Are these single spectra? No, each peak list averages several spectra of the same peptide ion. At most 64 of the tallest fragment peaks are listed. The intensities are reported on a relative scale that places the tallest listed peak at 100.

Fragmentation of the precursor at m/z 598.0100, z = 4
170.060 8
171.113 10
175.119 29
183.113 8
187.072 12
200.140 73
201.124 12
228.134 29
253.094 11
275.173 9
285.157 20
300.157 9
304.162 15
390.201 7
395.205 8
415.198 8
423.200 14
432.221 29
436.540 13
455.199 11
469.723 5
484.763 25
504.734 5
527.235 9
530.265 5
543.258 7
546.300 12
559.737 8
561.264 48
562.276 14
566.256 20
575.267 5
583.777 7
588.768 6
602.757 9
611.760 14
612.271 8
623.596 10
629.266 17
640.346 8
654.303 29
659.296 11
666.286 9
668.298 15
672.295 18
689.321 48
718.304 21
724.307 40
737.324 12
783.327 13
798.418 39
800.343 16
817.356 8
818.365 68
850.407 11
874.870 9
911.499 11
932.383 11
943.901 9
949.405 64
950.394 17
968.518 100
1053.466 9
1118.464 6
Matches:
1. IGEVHDGAATM[+57.0215]DWMEQEQER	more likely than not, 70%
2. [+57.0215]-IGEVHDGAATMDWMEQEQER	less likely, 15%
3. IGEVH[+57.0215]DGAATMDWMEQEQER	less likely, 10%
4. IGEVHDGAATMD[+57.0215]WMEQEQER	less likely, 5%
Same sequence; the site is what is uncertain.
Protein's organism: Escherichia coli
Explained peaks, assuming the first:
171.113	b2
175.119	y1
300.157	b3
304.162	y2
415.198	y3-NH3
423.200	int(GEVH)
432.221	y3
543.258	y4-H2O
559.737	y8-NH3 2+
561.264	y4
562.276	y4 iso1
672.295	y5-NH3
689.321	y5
818.365	y6
850.407	b9
932.383	y7-NH3
949.405	y7
950.394	y7 iso1
1118.464	y8-NH3

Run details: Species sampled: Escherichia coli. MS2 fragmentation method: HCD.